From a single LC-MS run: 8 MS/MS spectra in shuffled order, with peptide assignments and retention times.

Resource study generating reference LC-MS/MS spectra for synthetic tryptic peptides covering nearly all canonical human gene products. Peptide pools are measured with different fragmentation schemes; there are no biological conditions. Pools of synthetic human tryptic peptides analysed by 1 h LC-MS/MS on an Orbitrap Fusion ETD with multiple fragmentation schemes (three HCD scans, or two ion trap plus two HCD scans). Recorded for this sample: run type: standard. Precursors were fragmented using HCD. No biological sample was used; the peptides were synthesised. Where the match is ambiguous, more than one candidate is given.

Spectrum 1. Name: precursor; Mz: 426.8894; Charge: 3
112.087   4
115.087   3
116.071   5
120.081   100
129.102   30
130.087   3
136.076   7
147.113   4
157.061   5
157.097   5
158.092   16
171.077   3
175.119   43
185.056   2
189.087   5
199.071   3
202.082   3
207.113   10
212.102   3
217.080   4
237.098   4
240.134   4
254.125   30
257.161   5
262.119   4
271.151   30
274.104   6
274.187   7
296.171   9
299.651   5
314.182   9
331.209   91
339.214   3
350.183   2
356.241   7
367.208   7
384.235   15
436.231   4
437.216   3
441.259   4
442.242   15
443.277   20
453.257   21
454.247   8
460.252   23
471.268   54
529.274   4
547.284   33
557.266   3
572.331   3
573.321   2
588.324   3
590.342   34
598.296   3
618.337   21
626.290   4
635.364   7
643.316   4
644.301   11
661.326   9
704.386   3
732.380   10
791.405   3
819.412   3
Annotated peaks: y1+ (175.119), y2+ (274.187), y3+ (331.209), y4+ (460.252), y5+ (547.284), y6+ (661.326), b2+ (271.151), b3+ (384.235), b4+ (471.268), b5+ (618.337), b6+ (732.380), b7+ (819.412), y1-NH3+ (158.092), y2-NH3+ (257.161), y3-NH3+ (314.182), y4-H2O+ (442.242), y5-H2O+ (529.274), y6-H2O+ (643.316), y6-NH3+ (644.301), b2-NH3+ (254.125), b3-NH3+ (367.208), b4-H2O+ (453.257), a3+ (356.241), a5+ (590.342), a6+ (704.386), int GV-CO (129.102), int GV (157.097), int SE-CO (189.087), int SE-H2O (199.071), int NS (202.082), int SE (217.080), int FN (262.119), int SEG (274.104), imm R-NH3 (112.087), imm F (120.081)
Leading candidate: NRLSFNSEGVR
Chance of being right: 99%
Retention time: 23.3 min

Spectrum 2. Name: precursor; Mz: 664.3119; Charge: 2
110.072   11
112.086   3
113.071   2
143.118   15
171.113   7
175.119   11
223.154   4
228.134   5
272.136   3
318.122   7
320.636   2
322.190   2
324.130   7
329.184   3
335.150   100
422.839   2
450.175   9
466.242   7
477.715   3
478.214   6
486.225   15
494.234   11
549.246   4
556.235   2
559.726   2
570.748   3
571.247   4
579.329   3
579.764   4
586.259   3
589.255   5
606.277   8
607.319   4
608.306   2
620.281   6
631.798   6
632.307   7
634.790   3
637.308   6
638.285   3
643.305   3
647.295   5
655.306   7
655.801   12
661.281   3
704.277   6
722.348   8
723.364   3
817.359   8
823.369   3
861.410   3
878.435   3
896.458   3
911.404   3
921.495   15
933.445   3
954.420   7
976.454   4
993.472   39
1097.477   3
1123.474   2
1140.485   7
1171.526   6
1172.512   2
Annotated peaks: y1+ (175.119), y2+ (335.150), y3+ (450.175), y4+ (606.277), y7++ (486.225), b2+ (171.113), b3+ (228.134), b5+ (494.234), b6+ (607.319), b7+ (722.348), b9+ (993.472), y2-NH3+ (318.122), y4-NH3+ (589.255), y5-NH3+ (704.277), y6-NH3+ (817.359), y7-NH3+ (954.420), y7-NH3++ (477.715), y9-NH3+ (1140.485), y9-NH3++ (570.748), y10-NH3++ (620.281), b9-NH3+ (976.454), a2+ (143.118), a5+ (466.242), precursor-H2O++ (655.306), precursor-NH3++ (655.801), int DR (272.136), int GEH (324.130), imm H (110.072), imm R-NH3 (112.086), y9-NH3++ M+1 (571.247)
Leading candidate: AVGEHIDRDC(cam)R
Chance of being right: 99%
Retention time: 12.3 min

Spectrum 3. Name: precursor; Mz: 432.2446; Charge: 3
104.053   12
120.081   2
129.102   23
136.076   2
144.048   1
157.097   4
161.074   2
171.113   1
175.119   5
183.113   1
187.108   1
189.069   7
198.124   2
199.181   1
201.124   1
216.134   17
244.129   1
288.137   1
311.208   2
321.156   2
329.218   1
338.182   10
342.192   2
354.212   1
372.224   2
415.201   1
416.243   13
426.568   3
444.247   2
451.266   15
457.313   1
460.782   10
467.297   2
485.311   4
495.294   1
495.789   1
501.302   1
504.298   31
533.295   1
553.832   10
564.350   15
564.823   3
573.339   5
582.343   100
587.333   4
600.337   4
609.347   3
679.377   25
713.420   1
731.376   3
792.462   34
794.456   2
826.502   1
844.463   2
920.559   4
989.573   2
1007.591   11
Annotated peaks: y1+ (175.119), y2+ (338.182), y3+ (451.266), y4+ (564.350), y5+ (679.377), y6+ (792.462), y7+ (920.559), y7++ (460.782), y8+ (1007.591), y8++ (504.298), y9++ (553.832), y10++ (582.343), b2+ (189.069), b3+ (288.137), b7+ (731.376), b8+ (844.463), y2-NH3+ (321.156), y8-H2O+ (989.573), y8-H2O++ (495.294), y8-NH3++ (495.789), y10-H2O++ (573.339), a2+ (161.074), precursor-NH3+++ (426.568), int GV-CO (129.102), int GV (157.097), int VS (187.108), int SK-H2O (198.124), int SK (216.134), int GVS (244.129), int SKL-H2O (311.208), int SKL (329.218), int GVSK (372.224), int SKLD (444.247), imm M (104.053), imm Y (136.076)
Leading candidate: MGVSKLDILYR
Chance of being right: 99%
Retention time: 36.5 min

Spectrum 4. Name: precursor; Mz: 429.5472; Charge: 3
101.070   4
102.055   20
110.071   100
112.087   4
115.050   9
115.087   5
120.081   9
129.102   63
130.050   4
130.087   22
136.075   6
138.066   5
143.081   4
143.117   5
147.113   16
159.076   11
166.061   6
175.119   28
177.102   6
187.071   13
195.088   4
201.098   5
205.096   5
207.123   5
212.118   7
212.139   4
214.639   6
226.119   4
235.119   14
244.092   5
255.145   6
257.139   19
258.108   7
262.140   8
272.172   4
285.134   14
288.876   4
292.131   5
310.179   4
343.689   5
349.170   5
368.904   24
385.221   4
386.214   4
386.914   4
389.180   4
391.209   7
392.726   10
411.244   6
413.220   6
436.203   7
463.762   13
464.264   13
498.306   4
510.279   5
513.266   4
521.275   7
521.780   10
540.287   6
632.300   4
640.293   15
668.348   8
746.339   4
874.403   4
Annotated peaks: y1+ (147.113), y2+ (262.140), y3+ (349.170), y4+ (436.203), y6+ (640.293), y7++ (389.180), y8+ (874.403), b2+ (285.134), b4+ (510.279), y1-H2O+ (129.102), y1-NH3+ (130.087), a2+ (257.139), int GFS (292.131), imm H (110.071), imm F (120.081)
Leading candidate: HFKPHGFSSDK
Chance of being right: 99%
Retention time: 13.4 min

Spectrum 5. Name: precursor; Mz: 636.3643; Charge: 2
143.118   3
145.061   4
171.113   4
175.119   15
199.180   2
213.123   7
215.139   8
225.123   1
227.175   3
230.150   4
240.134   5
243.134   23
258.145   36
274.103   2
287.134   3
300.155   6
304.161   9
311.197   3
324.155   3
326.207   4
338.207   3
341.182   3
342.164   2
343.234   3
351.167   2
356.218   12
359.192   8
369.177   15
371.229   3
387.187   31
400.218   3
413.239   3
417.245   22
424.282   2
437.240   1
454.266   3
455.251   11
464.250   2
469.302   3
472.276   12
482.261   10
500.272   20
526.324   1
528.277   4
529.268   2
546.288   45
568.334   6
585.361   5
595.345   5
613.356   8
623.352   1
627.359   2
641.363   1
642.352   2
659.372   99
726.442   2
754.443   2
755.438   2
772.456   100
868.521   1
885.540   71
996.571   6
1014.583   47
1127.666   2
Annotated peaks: y1+ (175.119), y2+ (304.161), y3+ (417.245), y4+ (546.288), y5+ (659.372), y6+ (772.456), y7+ (885.540), y8+ (1014.583), y9+ (1127.666), b2+ (145.061), b3+ (258.145), b4+ (387.187), b5+ (500.272), b6+ (613.356), b7+ (726.442), y2-NH3+ (287.134), y3-NH3+ (400.218), y4-H2O+ (528.277), y5-H2O+ (641.363), y5-NH3+ (642.352), y6-H2O+ (754.443), y7-NH3+ (868.521), y8-H2O+ (996.571), b3-H2O+ (240.134), b4-H2O+ (369.177), b5-H2O+ (482.261), b6-H2O+ (595.345), a3+ (230.150), a4+ (359.192), a5+ (472.276), a6+ (585.361), precursor-H2O++ (627.359), int GL-CO (143.118), int GL (171.113), int LL-CO (199.180), int LE-CO (215.139), int LE-H2O (225.123), int LL (227.175), int LE (243.134), int GLE (300.155), int LEL-H2O (338.207), int LEL (356.218), int GLEL (413.239), int LELL (469.302)
Leading candidate: SGLELLLELER
Chance of being right: 99%
Retention time: 54.0 min

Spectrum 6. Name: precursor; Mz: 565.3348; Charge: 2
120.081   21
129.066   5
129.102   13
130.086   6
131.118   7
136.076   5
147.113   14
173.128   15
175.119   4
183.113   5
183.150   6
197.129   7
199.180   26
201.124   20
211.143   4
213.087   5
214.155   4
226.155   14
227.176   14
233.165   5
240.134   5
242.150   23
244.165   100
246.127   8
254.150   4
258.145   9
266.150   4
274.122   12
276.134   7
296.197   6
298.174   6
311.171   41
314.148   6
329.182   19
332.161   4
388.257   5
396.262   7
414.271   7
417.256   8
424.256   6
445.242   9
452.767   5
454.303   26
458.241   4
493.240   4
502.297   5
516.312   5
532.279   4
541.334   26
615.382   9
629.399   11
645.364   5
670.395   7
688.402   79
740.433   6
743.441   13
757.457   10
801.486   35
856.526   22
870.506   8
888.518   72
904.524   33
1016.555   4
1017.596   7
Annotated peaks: y1+ (147.113), y2+ (244.165), y4+ (454.303), y5+ (541.334), y6+ (688.402), y7+ (801.486), y8+ (888.518), b2+ (129.066), b3+ (242.150), b4+ (329.182), y1-H2O+ (129.102), y1-NH3+ (130.086), y2-H2O+ (226.155), y6-H2O+ (670.395), y8-H2O+ (870.506), b4-H2O+ (311.171), b5-H2O+ (424.256), a3+ (214.155), int LS-CO (173.128), int LS-H2O (183.113), int PI-CO (183.150), int LS (201.124), int PI (211.143), int GLS-H2O (240.134), int GLS (258.145), int SPI (298.174), int FSP-H2O (314.148), int FSP (332.161), int IFSP (445.242), imm F (120.081)
Leading candidate: AGLSIFSPIPK
Chance of being right: 99%
Retention time: 46.2 min

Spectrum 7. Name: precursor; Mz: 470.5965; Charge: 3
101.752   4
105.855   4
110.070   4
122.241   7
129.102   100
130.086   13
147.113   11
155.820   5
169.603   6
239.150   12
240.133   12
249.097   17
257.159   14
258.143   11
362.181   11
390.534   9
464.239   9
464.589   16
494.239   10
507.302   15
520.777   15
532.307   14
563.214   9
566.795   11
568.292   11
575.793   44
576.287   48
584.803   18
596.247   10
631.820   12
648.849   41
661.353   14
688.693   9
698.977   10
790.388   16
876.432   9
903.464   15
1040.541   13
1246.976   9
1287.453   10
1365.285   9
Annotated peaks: y1+ (147.113), y4+ (532.307), y5+ (661.353), y6+ (790.388), y7+ (903.464), y8+ (1040.541), y8++ (520.777), y9++ (584.803), y10++ (648.849), b4+ (507.302), y1-H2O+ (129.102), y1-NH3+ (130.086), y2-H2O+ (257.159), y2-NH3+ (258.143), y9-H2O++ (575.793), y9-NH3++ (576.287), precursor-H2O+++ (464.589), imm H (110.070)
Leading candidate: LKQHLEEEKQK
Chance of being right: 99%
Retention time: 10.7 min

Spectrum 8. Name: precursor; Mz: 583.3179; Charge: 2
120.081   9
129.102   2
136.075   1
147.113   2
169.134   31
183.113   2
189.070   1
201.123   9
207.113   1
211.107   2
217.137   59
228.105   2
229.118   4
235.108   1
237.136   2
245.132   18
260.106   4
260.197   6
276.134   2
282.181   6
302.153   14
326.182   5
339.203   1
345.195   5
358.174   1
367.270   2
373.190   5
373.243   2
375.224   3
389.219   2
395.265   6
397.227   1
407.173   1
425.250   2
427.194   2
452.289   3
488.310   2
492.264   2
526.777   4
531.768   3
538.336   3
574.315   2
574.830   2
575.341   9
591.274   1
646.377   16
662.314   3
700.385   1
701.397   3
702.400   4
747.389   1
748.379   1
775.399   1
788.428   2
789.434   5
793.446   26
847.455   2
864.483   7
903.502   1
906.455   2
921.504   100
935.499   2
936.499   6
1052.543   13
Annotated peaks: y1+ (147.113), y2+ (260.197), y3+ (375.224), y4+ (488.310), y5+ (575.341), y6+ (646.377), y7+ (793.446), y7++ (397.227), y8+ (864.483), y9+ (921.504), y10+ (1052.543), y10++ (526.777), b2+ (245.132), b3+ (302.153), b4+ (373.190), y1-H2O+ (129.102), y8-NH3+ (847.455), y9-H2O+ (903.502), a2+ (217.137), a4+ (345.195), precursor-H2O++ (574.315), int SL-H2O (183.113), int MG (189.070), int SL (201.123), int LD (229.118), int MGA (260.106), int GAF (276.134), int MGAF (407.173), imm F (120.081)
Leading candidate: LMGAFASLDLK
Chance of being right: 99%
Retention time: 45.9 min